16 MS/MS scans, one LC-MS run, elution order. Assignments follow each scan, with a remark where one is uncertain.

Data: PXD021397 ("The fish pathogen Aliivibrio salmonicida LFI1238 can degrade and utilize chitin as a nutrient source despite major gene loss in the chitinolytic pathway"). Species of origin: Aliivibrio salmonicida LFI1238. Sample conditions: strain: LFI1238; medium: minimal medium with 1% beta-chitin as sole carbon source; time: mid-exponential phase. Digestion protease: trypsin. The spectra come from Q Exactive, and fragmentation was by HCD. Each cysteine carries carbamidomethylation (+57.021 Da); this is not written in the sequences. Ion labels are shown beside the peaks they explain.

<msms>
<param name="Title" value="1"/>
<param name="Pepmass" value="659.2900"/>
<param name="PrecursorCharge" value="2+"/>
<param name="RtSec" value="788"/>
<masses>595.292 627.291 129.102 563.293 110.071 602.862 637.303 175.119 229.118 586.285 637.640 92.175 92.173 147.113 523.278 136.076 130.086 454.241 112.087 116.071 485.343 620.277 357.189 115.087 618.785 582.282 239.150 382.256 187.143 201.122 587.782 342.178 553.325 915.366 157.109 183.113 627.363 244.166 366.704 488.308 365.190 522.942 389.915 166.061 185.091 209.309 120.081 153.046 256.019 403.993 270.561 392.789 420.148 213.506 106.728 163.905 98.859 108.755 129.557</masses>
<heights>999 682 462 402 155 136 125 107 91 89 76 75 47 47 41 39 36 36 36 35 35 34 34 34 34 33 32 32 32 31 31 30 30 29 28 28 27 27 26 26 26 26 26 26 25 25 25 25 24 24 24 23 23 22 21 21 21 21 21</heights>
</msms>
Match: none found

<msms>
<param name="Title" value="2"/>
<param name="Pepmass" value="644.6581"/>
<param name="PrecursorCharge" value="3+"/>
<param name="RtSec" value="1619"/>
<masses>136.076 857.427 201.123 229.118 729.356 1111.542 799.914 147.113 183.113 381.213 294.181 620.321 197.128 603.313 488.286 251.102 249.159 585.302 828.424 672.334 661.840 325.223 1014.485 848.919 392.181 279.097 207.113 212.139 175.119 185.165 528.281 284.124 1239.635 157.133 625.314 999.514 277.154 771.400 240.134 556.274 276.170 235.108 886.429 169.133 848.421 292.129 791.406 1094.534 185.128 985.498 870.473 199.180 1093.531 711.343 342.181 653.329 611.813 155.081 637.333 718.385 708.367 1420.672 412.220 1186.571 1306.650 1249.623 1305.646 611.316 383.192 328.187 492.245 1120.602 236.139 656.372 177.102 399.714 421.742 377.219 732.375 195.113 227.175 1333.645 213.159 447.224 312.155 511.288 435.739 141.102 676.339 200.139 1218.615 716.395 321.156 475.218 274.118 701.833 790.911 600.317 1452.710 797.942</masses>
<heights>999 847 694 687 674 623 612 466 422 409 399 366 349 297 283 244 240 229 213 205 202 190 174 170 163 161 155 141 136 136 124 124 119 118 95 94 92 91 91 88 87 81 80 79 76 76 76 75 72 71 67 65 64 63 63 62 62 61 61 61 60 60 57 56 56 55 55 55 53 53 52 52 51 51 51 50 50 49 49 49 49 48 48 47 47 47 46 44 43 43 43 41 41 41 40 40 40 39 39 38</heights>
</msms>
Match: unknown

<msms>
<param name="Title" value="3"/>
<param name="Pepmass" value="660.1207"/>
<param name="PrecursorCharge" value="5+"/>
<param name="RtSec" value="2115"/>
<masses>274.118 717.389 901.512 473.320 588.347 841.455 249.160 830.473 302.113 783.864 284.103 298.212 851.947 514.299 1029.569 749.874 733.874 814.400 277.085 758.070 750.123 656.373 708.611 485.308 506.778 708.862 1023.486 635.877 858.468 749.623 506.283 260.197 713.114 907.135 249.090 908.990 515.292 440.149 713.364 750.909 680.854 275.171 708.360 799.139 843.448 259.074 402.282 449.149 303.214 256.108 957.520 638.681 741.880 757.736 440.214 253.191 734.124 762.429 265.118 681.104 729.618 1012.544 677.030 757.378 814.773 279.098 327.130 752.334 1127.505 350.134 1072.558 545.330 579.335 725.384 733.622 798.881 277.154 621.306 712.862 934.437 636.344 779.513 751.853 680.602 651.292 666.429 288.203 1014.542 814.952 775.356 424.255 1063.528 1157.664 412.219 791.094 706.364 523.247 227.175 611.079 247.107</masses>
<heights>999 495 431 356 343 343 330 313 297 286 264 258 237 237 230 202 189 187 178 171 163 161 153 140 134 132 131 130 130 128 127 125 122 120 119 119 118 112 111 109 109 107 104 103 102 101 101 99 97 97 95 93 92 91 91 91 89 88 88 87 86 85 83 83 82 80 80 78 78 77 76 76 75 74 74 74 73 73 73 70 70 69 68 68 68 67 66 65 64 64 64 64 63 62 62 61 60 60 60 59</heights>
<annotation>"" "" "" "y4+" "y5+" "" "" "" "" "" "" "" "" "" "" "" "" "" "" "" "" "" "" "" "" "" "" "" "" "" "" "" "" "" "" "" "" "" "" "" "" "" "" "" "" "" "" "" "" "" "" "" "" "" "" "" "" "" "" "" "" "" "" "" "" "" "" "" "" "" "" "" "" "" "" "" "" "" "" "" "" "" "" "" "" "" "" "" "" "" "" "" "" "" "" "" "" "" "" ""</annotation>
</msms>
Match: QDNGSFELTIAIADPTAYITPDDEMDKVAR
P(correct): 60%

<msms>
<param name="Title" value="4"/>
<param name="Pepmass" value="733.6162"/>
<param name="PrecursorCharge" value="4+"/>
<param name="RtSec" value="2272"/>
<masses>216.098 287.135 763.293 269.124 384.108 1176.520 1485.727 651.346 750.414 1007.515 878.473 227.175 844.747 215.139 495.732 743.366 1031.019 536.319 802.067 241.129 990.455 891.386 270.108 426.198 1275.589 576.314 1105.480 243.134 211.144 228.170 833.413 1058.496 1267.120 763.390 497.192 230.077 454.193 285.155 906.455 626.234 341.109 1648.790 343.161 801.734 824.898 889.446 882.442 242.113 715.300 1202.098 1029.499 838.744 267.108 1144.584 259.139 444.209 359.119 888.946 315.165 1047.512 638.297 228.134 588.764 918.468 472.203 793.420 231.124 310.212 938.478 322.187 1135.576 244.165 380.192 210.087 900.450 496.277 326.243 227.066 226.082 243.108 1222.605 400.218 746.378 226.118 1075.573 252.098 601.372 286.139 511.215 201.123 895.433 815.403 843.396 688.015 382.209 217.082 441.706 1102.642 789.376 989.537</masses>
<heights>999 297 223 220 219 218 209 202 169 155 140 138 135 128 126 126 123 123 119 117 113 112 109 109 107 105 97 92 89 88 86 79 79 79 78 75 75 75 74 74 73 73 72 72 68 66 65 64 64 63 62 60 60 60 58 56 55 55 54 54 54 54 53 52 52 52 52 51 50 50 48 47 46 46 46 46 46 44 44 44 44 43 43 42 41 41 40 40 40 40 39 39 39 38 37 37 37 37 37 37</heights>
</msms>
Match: none found

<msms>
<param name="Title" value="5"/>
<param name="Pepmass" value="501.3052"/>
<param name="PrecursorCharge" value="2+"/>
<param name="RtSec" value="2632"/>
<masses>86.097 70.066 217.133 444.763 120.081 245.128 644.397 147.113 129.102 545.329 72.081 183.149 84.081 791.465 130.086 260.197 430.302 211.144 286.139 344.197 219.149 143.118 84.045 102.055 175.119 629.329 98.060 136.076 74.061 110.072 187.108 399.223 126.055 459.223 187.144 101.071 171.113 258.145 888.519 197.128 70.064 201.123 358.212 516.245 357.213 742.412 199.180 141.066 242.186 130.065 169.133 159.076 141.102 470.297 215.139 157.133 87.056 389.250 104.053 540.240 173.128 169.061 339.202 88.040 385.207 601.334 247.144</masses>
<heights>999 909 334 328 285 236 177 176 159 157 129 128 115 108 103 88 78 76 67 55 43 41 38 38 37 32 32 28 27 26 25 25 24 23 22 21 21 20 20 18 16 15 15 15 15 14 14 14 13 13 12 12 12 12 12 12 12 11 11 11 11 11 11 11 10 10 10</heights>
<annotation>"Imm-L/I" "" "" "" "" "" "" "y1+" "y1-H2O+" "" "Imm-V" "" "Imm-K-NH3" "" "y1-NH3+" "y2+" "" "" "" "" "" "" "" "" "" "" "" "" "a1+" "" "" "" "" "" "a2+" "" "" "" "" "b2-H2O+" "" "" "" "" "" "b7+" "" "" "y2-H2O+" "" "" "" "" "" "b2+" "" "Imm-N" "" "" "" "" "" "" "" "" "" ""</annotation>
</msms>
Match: TISNNLVIK
P(correct): 35%

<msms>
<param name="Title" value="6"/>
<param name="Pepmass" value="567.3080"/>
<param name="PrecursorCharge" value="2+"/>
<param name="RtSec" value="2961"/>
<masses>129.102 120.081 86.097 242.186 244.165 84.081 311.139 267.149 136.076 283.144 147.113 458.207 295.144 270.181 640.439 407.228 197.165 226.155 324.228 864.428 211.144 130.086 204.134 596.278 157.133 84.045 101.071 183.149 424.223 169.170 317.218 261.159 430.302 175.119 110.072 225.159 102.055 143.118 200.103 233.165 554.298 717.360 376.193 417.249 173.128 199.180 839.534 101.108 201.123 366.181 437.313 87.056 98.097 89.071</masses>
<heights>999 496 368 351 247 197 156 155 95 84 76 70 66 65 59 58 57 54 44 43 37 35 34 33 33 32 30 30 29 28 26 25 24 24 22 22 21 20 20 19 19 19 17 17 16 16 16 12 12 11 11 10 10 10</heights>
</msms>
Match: no peptide assigned
Several fragments fit a peptide of similar m/z: FFAQPILLGK (2+), giving y1+ 147.113, y2+ 204.134, b2+ 295.144, y3+ 317.218, b3+ 366.181, y4+ 430.302, y6+ 640.439, y8+ 839.534

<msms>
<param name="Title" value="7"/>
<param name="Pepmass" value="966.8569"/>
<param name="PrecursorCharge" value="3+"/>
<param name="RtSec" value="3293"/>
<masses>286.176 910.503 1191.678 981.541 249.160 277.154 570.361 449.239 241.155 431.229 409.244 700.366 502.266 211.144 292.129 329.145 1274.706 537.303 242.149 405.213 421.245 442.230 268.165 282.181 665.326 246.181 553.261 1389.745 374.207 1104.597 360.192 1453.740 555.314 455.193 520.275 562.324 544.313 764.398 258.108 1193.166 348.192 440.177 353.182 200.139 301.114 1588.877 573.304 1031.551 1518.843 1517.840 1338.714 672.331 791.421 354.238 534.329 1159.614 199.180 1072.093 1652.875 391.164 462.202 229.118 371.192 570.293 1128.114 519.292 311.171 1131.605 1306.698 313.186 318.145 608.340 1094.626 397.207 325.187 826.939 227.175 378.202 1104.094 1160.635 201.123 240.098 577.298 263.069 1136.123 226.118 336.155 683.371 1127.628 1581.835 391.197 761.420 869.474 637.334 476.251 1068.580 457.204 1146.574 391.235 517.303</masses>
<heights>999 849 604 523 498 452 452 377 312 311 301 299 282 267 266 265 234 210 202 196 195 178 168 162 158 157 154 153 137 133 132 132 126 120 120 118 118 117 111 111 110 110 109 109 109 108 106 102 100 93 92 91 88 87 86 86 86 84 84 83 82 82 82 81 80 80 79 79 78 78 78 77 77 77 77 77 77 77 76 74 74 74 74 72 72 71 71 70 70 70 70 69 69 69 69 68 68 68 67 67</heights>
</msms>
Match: not identified

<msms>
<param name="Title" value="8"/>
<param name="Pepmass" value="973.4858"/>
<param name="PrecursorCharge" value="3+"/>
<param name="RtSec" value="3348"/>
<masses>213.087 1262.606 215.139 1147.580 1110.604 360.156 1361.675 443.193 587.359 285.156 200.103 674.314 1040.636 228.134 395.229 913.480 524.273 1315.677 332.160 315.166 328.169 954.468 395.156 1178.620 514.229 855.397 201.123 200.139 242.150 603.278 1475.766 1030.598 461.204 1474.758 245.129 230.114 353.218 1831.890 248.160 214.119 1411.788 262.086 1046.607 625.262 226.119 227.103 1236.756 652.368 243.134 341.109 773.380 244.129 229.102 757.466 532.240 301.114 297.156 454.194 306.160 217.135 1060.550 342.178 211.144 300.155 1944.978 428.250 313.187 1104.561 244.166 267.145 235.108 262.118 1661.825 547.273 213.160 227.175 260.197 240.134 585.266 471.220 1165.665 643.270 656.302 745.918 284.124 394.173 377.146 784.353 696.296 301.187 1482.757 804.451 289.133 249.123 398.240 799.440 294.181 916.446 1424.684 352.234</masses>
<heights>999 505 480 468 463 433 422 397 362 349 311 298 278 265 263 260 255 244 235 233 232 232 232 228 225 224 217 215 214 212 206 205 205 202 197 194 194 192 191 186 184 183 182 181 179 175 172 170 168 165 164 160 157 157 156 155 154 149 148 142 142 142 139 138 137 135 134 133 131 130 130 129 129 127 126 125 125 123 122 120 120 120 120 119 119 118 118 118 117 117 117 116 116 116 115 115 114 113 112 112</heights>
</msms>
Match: no confident match
Several fragments fit a peptide of similar m/z: QAPDFTAAAVLGNGEIVDSFNFKEFTK (3+), giving b2+ 200.103, y2+ 248.160, b3+ 297.156, y3+ 395.229, y4+ 524.273, y5+ 652.368, y6+ 799.440, y7+ 913.480, y8+ 1060.550, y9+ 1147.580, y10+ 1262.606, y11+ 1361.675, y12+ 1474.758, y16+ 1831.890, y17+ 1944.978

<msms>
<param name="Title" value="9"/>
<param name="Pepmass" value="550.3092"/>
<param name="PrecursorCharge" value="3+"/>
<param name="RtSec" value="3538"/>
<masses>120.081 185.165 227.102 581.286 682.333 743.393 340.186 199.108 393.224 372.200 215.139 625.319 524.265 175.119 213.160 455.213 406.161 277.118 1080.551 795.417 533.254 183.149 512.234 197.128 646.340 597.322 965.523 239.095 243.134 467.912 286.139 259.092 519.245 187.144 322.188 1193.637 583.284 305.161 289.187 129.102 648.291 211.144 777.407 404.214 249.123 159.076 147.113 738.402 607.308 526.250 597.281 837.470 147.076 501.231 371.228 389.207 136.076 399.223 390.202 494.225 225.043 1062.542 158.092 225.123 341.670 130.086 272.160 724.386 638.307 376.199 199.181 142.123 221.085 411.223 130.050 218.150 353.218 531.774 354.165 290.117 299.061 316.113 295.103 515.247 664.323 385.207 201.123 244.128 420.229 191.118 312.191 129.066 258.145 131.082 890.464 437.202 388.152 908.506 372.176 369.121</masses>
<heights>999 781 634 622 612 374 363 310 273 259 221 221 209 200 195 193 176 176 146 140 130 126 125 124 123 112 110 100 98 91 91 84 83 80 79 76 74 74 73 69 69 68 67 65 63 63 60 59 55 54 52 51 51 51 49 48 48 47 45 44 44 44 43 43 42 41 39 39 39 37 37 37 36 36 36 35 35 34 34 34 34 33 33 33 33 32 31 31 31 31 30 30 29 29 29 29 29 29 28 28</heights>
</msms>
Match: unassigned
Several fragments fit a peptide of similar m/z: EIFEELFPLEDAAK (3+), giving y1+ 147.113, y2+ 218.150, b2+ 243.134, y3+ 289.187, b3+ 390.202, y4+ 404.214, b4+ 519.245, y5+ 533.254, y6+ 646.340, b5+ 648.291, y7+ 743.393, y8+ 890.464

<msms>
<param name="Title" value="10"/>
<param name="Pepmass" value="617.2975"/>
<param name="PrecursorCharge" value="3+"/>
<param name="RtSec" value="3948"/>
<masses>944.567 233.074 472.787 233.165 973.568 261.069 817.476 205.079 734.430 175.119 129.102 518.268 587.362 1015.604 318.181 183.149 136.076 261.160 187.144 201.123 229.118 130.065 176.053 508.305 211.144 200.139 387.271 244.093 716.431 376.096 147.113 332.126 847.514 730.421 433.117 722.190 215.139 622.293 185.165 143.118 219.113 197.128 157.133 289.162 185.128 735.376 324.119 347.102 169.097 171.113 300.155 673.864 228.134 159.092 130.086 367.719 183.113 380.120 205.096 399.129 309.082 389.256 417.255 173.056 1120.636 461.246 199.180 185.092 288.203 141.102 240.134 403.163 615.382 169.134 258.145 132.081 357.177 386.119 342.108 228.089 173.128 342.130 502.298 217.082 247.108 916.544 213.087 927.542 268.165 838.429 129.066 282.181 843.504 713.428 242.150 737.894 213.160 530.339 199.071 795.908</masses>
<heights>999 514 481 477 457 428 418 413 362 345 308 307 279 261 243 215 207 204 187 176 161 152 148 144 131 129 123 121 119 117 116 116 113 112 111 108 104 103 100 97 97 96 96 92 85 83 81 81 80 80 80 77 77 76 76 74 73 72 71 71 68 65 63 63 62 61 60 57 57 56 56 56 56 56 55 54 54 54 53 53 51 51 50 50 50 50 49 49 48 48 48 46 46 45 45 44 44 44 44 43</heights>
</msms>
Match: no confident match

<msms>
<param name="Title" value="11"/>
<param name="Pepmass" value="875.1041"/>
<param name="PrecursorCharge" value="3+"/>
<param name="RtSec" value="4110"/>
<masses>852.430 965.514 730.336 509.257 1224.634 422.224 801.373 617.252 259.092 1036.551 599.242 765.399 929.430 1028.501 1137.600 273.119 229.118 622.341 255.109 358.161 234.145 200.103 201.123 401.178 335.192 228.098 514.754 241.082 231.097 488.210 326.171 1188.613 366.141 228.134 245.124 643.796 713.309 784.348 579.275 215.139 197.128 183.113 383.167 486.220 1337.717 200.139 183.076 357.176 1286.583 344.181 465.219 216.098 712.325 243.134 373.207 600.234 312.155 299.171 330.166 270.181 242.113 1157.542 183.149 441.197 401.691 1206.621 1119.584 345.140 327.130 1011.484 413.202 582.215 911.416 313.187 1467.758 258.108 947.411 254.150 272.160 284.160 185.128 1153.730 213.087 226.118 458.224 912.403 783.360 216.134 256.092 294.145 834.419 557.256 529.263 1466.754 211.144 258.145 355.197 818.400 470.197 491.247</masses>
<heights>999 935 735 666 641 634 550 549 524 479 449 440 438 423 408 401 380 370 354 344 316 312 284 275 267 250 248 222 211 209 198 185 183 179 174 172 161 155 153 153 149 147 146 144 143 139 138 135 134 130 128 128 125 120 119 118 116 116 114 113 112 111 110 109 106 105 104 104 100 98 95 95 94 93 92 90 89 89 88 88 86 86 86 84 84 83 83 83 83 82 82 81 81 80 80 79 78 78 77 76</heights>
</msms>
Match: unassigned

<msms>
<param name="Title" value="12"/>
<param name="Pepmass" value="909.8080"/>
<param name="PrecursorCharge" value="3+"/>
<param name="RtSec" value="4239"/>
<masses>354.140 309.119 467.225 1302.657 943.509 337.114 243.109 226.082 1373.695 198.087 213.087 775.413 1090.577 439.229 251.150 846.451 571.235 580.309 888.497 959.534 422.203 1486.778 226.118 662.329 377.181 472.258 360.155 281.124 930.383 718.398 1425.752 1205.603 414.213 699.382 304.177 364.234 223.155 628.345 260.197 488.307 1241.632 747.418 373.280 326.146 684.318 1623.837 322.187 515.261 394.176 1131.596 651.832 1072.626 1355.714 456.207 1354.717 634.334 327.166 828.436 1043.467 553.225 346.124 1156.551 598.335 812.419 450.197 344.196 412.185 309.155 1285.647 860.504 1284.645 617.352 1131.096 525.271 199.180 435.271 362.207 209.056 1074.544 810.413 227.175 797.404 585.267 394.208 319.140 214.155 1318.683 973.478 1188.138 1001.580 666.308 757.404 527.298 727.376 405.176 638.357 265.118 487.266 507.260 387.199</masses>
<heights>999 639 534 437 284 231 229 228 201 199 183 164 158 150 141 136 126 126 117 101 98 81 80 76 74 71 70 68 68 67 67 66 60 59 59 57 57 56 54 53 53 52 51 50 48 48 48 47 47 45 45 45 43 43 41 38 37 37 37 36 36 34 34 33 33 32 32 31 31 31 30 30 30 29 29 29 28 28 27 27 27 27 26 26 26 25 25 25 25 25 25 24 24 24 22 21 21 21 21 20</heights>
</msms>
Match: unidentified

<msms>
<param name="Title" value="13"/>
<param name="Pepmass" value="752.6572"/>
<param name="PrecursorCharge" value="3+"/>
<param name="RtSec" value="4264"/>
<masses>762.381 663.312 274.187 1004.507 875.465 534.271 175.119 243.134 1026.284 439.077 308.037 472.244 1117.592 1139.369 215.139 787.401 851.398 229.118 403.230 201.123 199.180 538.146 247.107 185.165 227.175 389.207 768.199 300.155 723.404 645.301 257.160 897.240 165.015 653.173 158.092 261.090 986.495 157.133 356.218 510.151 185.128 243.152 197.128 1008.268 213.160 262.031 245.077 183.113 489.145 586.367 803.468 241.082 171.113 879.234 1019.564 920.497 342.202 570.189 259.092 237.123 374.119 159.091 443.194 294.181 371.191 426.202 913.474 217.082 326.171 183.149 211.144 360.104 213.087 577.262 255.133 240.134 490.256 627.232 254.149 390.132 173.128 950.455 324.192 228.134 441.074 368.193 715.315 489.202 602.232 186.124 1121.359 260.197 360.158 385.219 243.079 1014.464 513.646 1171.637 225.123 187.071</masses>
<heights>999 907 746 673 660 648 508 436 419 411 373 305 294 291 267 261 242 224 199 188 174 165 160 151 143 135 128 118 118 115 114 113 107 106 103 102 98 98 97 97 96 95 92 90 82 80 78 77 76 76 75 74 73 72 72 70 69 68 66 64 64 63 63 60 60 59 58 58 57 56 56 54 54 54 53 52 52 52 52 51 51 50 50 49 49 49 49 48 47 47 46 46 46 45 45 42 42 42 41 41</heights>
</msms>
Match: no confident match

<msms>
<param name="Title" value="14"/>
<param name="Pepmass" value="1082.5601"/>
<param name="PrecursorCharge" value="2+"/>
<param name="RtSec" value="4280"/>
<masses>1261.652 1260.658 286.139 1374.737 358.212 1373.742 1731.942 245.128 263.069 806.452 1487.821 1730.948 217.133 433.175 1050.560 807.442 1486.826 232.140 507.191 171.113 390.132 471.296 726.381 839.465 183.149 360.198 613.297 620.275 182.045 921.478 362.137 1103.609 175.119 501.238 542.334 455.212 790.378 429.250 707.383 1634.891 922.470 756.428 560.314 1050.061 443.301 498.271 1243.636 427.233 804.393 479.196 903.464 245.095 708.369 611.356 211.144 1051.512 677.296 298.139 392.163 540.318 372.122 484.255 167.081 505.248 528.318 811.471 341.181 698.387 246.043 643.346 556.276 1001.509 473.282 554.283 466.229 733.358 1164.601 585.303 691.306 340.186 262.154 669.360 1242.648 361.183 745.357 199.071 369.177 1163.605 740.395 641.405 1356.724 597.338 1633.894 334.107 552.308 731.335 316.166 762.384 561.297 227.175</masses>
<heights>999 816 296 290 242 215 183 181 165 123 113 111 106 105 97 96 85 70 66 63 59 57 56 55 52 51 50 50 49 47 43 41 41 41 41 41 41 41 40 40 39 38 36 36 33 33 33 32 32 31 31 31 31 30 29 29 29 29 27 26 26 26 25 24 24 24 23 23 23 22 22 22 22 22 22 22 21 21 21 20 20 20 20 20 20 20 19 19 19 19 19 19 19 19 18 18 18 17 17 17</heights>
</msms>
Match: not identified
Several fragments fit a peptide of similar m/z: AVDM[Oxidation]PFLLPIEDVFSIQGR (2+), giving b2+ 171.113, y1+ 175.119, y2+ 232.140, b3+ 286.139, y3+ 360.198, b4+ 433.175, y4+ 473.282, y5+ 560.314, b6+ 677.296, y6+ 707.383, b7+ 790.378, y7+ 806.452, b8+ 903.464, y8+ 921.478, y10+ 1163.605, b11+ 1242.648, y11+ 1260.658, y12+ 1373.742, y13+ 1486.826, y14+ 1633.894, y15+ 1730.948

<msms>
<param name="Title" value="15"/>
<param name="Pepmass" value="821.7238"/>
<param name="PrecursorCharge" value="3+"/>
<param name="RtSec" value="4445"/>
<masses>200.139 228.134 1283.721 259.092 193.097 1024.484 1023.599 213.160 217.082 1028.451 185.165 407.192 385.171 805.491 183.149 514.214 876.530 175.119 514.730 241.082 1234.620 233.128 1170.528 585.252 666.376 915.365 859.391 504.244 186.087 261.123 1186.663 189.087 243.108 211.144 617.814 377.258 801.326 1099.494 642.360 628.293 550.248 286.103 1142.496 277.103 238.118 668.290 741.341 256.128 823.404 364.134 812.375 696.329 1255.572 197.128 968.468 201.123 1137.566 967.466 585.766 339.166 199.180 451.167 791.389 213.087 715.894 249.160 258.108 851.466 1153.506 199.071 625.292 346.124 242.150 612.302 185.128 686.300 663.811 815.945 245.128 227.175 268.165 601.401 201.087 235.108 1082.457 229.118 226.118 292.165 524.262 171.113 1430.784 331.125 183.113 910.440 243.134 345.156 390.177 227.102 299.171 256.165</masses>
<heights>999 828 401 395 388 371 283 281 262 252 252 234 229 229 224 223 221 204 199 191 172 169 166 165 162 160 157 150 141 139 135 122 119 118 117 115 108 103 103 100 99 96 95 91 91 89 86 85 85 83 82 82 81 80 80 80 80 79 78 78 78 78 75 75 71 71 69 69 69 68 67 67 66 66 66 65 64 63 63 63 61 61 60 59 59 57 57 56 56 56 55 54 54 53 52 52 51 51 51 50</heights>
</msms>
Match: unassigned
Several fragments fit a peptide of similar m/z: VLFPYFAGFSLLLR (2+), giving y1+ 175.119, b2+ 213.160, y5+ 601.401, y7+ 805.491, y8+ 876.530, y9+ 1023.599, y10+ 1186.663, y11+ 1283.721, y12+ 1430.784

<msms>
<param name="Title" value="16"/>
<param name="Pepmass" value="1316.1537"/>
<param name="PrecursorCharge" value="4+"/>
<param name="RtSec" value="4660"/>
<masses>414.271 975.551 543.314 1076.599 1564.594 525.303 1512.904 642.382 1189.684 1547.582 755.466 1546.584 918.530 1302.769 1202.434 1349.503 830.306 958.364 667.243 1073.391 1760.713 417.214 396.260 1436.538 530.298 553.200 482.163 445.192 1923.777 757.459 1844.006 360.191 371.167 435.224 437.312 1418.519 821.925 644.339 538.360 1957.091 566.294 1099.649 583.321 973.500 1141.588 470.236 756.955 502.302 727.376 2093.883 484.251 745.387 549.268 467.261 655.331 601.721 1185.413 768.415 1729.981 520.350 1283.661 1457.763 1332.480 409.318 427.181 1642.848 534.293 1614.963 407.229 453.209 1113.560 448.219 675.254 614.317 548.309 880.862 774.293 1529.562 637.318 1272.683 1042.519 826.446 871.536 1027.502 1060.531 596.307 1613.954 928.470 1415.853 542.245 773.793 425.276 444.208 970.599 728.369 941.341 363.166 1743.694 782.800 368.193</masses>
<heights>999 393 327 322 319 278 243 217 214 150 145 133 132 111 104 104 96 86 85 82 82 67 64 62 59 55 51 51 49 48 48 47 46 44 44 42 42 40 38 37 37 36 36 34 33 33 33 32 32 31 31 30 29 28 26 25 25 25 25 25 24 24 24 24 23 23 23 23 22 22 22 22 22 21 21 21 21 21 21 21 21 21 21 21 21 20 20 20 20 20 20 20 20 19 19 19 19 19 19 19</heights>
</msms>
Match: not identified